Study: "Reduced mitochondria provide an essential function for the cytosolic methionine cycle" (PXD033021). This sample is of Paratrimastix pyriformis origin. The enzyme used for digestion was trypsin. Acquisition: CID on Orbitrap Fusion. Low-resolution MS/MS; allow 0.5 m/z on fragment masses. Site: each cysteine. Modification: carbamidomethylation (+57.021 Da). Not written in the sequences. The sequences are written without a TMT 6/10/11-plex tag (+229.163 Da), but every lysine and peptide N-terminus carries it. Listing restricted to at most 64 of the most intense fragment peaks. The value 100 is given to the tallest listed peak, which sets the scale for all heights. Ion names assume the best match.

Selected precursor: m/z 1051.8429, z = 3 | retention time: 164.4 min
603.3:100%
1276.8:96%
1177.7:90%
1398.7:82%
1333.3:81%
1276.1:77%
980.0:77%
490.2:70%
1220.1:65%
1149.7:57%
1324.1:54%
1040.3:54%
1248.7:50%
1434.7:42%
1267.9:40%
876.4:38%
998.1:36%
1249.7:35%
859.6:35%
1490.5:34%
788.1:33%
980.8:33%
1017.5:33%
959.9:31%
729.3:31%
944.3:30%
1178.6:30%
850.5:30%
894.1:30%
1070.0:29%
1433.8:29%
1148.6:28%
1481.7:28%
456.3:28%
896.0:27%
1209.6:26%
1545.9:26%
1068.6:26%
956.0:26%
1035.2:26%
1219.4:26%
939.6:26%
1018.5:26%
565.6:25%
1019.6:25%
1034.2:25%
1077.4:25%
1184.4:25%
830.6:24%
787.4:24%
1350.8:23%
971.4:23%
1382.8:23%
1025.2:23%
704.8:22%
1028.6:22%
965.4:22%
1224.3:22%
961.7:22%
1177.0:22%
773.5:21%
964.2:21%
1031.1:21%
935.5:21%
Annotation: 490.2 = y4; 603.3 = y5 +L; 787.4 = y7 +AI; 1017.5 = y9 +TE; 1177.7 = y10 +C; 1248.7 = y11 +A; 959.9 = y17^2; 456.3 = b2 +LL; 729.3 = b5 +GTD; 876.4 = b6 +F; 1077.4 = b8 +SN; 1148.6 = b9 +A; 1382.8 = b11 +SM(+15.99); 773.5 = b12^2 +Y; 859.6 = b14^2 +DG; 1184.4 = b20^2; 1219.4 = b21^2 +A; 1276.1 = b22^2 +I; 1433.8 = b25^2 +LMA; 1490.5 = b26^2 +L; 850.5 = b14-18^2; 894.1 = b15-18^2; 944.3 = b16-18^2; 980.0 = b17-18^2; 935.5 = a7; 1018.5 = y9 iso1; 1178.6 = y10 iso1; 1249.7 = y11 iso1
Call: LLGTDFSNASM(+15.99)YDGSTACTEAILMALR, 99%
Formula: C131[13C]4H218N33[15N]O46S3
Theoretical neutral mass: 3152.5031 Da
Share of listed intensity explained: 46%
Backbone bonds with an ion: 18 of 26
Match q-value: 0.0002
Order taken from the database: L1-L2, G3-D5, S7-N8, D13-G14, S15-T16, T19-E20, M24-A25